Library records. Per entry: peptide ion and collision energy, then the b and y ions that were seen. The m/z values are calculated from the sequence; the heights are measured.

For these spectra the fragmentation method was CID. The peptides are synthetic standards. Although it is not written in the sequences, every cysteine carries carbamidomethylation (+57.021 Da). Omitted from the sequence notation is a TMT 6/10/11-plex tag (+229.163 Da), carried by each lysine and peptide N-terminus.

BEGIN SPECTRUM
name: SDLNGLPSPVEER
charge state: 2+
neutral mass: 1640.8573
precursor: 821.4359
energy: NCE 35
#M/Z  Height  annotation
304.162  190  y2
317.202  50  b1
432.229  580  b2
433.204  80  y3
545.313  110  b3
629.325  110  y5
659.356  230  b4
716.378  530  b5
813.410  1000  y7
829.462  470  b6
926.514  120  b7
983.516  340  y9
1013.547  160  b8
1097.559  190  y10
1209.668  70  b10
1210.643  480  y11
1325.670  70  y12
1338.710  200  b11
1467.753  130  b12
END SPECTRUM

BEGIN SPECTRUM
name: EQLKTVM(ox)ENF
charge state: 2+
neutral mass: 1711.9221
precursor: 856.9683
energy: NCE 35
#M/Z  Height  annotation
359.213  101  b1
409.172  10  y3
487.271  111  b2
529.834  151  b5²⁺
556.207  40  y4
557.294  51  y7²⁺
579.368  626  b6²⁺
600.355  91  b3
652.886  232  b7²⁺
655.276  10  y5
677.866  10  y9²⁺
717.407  455  b8²⁺
756.323  40  y6
774.429  1000  b9²⁺
957.613  162  b4
1058.661  81  b5
1113.581  91  y7
1157.729  192  b6
1226.665  51  y8
1304.765  20  b7
1354.724  51  y9
END SPECTRUM

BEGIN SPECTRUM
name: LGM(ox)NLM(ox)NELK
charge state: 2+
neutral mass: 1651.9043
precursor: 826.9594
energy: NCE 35
#M/Z  Height  annotation
343.254  1000  b1
376.276  917  y1
400.276  750  b2
489.360  750  y2
496.786  83  y6²⁺
547.311  167  b3
618.402  167  y3
627.325  250  y8²⁺
655.836  1000  y9²⁺
661.354  500  b4
732.445  167  y4
774.438  417  b5
879.481  83  y5
921.474  83  b6
992.565  167  y6
1035.516  83  b7
1106.608  83  y7
1164.559  500  b8
1277.643  333  b9
1310.665  167  y9
END SPECTRUM

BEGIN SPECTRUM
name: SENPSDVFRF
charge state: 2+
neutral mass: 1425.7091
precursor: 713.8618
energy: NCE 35
#M/Z  Height  annotation
317.202  42  b1
322.187  11  y2
446.245  147  b2
469.256  32  y3
491.243  116  y8²⁺
560.288  221  b3
568.324  790  y4
631.322  326  b9²⁺
657.341  21  b4
683.351  32  y5
744.373  32  b5
770.383  11  y6
859.399  1000  b6
867.436  168  y7
958.468  168  b7
981.479  189  y8
1105.536  74  b8
1110.521  42  y9
END SPECTRUM

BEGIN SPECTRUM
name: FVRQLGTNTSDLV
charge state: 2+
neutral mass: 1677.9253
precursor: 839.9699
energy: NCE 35
#M/Z  Height  annotation
377.239  10  b1
476.307  10  b2
573.335  20  b8²⁺
602.320  10  y11²⁺
623.859  20  b9²⁺
632.408  20  b3
667.375  40  b10²⁺
724.888  1000  b11²⁺
760.467  10  b4
781.430  160  b12²⁺
873.551  30  b5
930.572  10  b6
1031.620  10  b7
1145.663  10  b8
1203.633  10  y11
1302.701  10  y12
1448.770  10  b11
END SPECTRUM

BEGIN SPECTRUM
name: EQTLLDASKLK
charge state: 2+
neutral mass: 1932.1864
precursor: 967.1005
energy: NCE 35
#M/Z  Height  annotation
359.213  100  b1
376.276  250  y1
487.271  110  b2
489.360  100  y2
502.847  170  y5²⁺
560.361  70  y6²⁺
588.319  160  b3
616.903  20  y7²⁺
673.445  80  y8²⁺
701.403  250  b4
722.924  90  b9²⁺
723.968  60  y9²⁺
779.466  180  b10²⁺
787.998  130  y10²⁺
814.487  200  b5
846.618  140  y3
929.514  980  b6
933.650  210  y4
1000.551  90  b7
1004.687  1000  y5
1087.583  50  b8
1119.714  310  y6
1232.798  220  y7
1345.882  100  y8
1444.841  80  b9
1446.930  80  y9
1557.925  140  b10
1574.988  60  y10
END SPECTRUM

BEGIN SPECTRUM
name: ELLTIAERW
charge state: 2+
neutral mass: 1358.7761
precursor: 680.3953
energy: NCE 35
#M/Z  Height  annotation
359.213  350  b1
361.198  300  y2
444.751  50  y7²⁺
472.297  300  b2
561.278  100  y4
578.350  1000  b8²⁺
585.381  300  b3
674.362  50  y5
686.429  150  b4
775.410  150  y6
799.513  150  b5
870.550  200  b6
888.494  100  y7
999.592  200  b7
1001.578  300  y8
END SPECTRUM

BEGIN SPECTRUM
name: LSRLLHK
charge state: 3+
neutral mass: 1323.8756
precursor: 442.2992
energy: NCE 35
#M/Z  Height  annotation
188.642  14  y1²⁺
257.171  284  y2²⁺
293.697  189  b3²⁺
313.713  81  y3²⁺
343.254  176  b1
350.239  54  b4²⁺
370.255  54  y4²⁺
376.276  892  y1
406.781  135  b5²⁺
430.286  135  b2
448.306  54  y5²⁺
475.311  676  b6²⁺
491.822  135  y6²⁺
513.335  338  y2
586.387  1000  b3
626.419  95  y3
739.503  54  y4
812.556  41  b5
END SPECTRUM

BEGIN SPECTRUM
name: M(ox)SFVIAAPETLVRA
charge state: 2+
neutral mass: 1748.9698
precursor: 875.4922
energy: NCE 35
#M/Z  Height  annotation
559.356  667  y5
710.374  333  b4
785.452  1000  y7
823.459  333  b5
830.968  1000  b13²⁺
856.489  667  y8
894.496  333  b6
927.526  667  y9
965.533  667  b7
1040.610  667  y10
1139.678  333  y11
END SPECTRUM

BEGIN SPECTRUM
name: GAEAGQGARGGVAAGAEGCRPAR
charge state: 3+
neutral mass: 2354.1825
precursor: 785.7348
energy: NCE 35
#M/Z  Height  annotation
343.209  23  y3
358.229  47  b2
487.271  93  b3
514.278  47  b9²⁺
656.352  23  b13²⁺
716.362  70  y6
743.389  47  b6
755.900  1000  b16²⁺
820.421  256  b17²⁺
848.932  23  b18²⁺
934.966  93  y20²⁺
1006.998  23  b20²⁺
1055.524  23  b21²⁺
1091.043  70  b22²⁺
END SPECTRUM

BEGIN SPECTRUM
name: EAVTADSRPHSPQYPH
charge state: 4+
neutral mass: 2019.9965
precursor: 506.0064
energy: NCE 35
#M/Z  Height  annotation
156.077  91  y1
253.130  109  y2
321.156  400  y5²⁺
321.487  182  y8³⁺
359.213  91  b1
364.672  273  y6²⁺
373.521  73  y9³⁺
402.532  1000  y10³⁺
416.193  73  y3
430.250  436  b2
431.896  236  b10³⁺
433.201  18  y7²⁺
440.874  73  y11³⁺
460.907  673  b11³⁺
464.553  236  y12³⁺
481.728  55  y8²⁺
493.258  127  b12³⁺
498.236  364  y13³⁺
529.318  673  b3
530.285  327  b8²⁺
531.259  55  y14³⁺
535.944  164  b13³⁺
544.251  55  y4
559.778  36  y9²⁺
578.812  18  b9²⁺
590.299  273  b14³⁺
603.294  382  y10²⁺
622.650  164  b15³⁺
630.366  255  b4
641.304  382  y5
647.341  673  b10²⁺
660.808  836  y11²⁺
690.857  655  b11²⁺
696.326  600  y12²⁺
701.403  36  b5
728.336  36  y6
739.383  73  b12²⁺
746.850  491  y13²⁺
803.413  36  b13²⁺
816.430  655  b6
884.944  36  b14²⁺
END SPECTRUM